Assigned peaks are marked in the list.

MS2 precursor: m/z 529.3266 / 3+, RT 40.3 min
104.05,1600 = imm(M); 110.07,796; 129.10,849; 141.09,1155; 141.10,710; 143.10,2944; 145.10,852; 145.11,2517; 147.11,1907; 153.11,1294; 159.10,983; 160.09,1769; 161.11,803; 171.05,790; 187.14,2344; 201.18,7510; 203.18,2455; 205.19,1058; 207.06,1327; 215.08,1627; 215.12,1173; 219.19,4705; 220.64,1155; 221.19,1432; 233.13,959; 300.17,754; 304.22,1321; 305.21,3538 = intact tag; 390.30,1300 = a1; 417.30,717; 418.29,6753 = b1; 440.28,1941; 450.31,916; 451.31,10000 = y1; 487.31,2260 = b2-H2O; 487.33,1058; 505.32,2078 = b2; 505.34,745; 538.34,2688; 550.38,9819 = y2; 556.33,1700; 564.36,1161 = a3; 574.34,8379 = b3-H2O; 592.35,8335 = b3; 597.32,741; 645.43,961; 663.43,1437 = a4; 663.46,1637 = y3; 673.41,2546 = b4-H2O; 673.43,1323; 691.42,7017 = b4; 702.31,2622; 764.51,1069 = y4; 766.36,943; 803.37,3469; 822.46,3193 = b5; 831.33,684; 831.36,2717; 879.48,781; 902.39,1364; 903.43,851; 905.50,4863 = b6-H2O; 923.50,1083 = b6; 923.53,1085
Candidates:
* (itraq8)-LSSVMTIVK(itraq8) | very strong, 99%
Formula: C57[13C]14H128N16[15N]2O19S | Calculated mass: 1584.9734 Da | Cleavages seen: 8 of 8 | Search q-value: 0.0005 | Source protein: rRNA methyltransferase 3, mitochondrial (Mrm3, Q5ND52) | Taxon: Mus musculus

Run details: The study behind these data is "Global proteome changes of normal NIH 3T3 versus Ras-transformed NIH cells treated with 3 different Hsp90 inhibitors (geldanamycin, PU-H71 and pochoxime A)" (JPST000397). Sample organism: Mus musculus. For digestion, trypsin was used. The instrument was TripleTOF 5600.